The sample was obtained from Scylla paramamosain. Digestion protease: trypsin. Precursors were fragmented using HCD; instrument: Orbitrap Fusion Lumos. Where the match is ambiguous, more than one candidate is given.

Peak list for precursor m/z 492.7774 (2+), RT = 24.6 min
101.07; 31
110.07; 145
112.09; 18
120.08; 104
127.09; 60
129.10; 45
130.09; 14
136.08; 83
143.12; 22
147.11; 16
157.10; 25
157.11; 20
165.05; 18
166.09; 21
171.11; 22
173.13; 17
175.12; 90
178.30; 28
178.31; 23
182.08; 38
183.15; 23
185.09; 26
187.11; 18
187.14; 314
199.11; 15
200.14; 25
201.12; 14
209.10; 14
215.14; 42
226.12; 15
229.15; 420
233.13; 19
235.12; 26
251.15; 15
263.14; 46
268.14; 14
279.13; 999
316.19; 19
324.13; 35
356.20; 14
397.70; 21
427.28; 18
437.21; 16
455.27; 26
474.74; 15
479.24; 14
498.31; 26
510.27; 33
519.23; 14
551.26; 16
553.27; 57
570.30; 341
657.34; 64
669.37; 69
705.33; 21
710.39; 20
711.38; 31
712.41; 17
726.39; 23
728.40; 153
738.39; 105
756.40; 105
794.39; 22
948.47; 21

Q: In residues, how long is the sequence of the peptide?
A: 9 residues in total.

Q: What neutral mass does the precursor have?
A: Neutral mass = 2 × (m/z − 1.00728) = 983.540 Da.

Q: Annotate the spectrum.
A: 229.15: y2 | 316.19: y3 | 356.20: b3 | 455.27: b4 | 570.30: b5 | 669.37: b6 | 756.40: b7 | 268.14: b2-NH3 | 553.27: b5-NH3 | 738.39: b7-H2O | 427.28: a4 | 728.40: a7 | 101.07: imm. Q | 112.09: imm. R-NH3

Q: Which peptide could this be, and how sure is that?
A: RQAVDVSPL
Confidence in the match: 99%
Runners-up: none in contention